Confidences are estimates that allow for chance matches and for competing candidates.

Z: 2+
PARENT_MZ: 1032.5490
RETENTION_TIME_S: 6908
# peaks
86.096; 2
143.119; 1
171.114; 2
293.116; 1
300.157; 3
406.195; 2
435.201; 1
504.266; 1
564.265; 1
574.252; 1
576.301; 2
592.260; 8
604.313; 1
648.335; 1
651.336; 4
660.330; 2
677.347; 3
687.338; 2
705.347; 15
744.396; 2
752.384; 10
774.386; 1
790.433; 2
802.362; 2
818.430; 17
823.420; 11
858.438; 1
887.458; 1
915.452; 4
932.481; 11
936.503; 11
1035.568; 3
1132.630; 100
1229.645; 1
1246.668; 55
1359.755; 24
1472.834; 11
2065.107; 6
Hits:
1. GIEYELLNPVLATFDLEK [0.99]
Modifications: none; Molecular formula: C96H150N20O30; Calculated mass: 2063.0827 Da; Precursor mass error: +0.4 ppm; Share of listed intensity explained: 93%; Bonds covered: 12 of 17; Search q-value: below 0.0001
Interpreted peaks:
m/z 504.266: y4+
m/z 651.336: y5+
m/z 752.384: y6+
m/z 823.420: y7+
m/z 936.503: y8+
m/z 1035.568: y9+
m/z 1132.630: y10+
m/z 1246.668: y11+
m/z 1359.755: y12+
m/z 1472.834: y13+
m/z 171.114: b2+
m/z 300.157: b3+
m/z 592.260: b5+
m/z 705.347: b6+
m/z 818.430: b7+
m/z 932.481: b8+
m/z 1229.645: y11-NH3+
m/z 574.252: b5-H2O+
m/z 687.338: b6-H2O+
m/z 915.452: b8-NH3+
m/z 143.119: a2+
m/z 564.265: a5+
m/z 677.347: a6+
m/z 790.433: a7+
m/z 293.116: internal-EY
m/z 406.195: internal-IEY
m/z 86.096: Imm-L/I

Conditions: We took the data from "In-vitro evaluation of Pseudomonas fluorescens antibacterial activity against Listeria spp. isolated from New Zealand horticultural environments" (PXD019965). The biological source of the sample is Pseudomonas fluorescens. Cultures grown 24 h in BHI broth, pelleted; whole-cell lysates urea-denatured, cysteines alkylated with iodoacetamide, trypsin digested; nanoLC-MS/MS on TripleTOF 6600 with information-dependent acquisition, ProteinPilot search against UniProt P. fluorescens. enzyme=trypsin. Measurements were performed with TripleTOF 6600 as the instrument.